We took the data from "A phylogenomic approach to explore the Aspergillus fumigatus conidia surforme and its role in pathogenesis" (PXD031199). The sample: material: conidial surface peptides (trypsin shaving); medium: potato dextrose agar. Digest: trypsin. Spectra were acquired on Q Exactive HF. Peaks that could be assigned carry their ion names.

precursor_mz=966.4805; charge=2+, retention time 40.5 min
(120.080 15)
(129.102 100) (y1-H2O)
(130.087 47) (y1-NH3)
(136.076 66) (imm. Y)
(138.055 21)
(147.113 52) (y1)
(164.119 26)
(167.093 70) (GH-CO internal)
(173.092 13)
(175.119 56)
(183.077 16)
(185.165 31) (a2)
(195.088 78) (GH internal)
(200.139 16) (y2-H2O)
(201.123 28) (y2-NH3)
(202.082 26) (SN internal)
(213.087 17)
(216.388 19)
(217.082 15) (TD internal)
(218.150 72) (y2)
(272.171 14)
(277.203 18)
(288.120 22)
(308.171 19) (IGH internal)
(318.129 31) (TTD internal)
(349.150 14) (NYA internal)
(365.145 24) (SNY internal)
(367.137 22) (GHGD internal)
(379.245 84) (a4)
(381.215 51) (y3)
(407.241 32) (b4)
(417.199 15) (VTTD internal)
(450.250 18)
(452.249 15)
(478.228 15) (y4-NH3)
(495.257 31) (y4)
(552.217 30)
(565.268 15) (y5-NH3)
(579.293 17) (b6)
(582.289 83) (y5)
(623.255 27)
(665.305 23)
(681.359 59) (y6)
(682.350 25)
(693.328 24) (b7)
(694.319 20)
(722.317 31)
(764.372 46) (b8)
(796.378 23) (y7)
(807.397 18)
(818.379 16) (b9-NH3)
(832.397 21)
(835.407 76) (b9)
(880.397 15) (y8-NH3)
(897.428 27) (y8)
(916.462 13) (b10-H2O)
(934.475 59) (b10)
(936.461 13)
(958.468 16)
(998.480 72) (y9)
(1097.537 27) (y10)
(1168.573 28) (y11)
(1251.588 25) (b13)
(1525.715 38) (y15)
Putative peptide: VIGHGDNAAVTTDVSNYAK (very strong, 99%)
Molecular formula: C82H130N24O30
Precursor mass error: +4.1 ppm
Explained intensity: 76%
Bond coverage: 14 of 18
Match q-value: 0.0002